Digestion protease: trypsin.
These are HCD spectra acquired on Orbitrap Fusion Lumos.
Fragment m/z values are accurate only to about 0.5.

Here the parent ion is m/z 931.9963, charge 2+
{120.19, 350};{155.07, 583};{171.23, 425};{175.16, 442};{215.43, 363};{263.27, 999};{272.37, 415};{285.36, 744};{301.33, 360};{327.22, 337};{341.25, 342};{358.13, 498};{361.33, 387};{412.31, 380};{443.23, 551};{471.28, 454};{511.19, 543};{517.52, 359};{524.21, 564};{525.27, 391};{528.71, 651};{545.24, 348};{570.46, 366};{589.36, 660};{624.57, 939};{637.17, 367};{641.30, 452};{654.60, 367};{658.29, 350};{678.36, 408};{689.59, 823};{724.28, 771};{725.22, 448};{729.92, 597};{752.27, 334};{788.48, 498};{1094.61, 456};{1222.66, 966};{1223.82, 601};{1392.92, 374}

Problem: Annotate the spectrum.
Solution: y1 +R at 175.16 | y3 +AD at 361.33 | y4 +Y at 524.21 | y5 +L at 637.17 | y6 +S at 724.28 | y10 at 1094.61 | y11 +Q at 1222.66 | y13 +GI at 1392.92 | b2 +VA at 171.23 | b3 +N at 285.36 | b4 +W at 471.28 | b6 +GI at 641.30 | b5-NH3 at 511.19 | y6 iso1 at 725.22 | y11 iso1 at 1223.82

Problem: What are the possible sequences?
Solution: VANWGIQSLGLSLYADR (prob. 99%)

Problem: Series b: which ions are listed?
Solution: b2, b3, b4 and b6.

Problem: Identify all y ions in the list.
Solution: y1, y3, y4, y5, y6, y10, y11 and y13.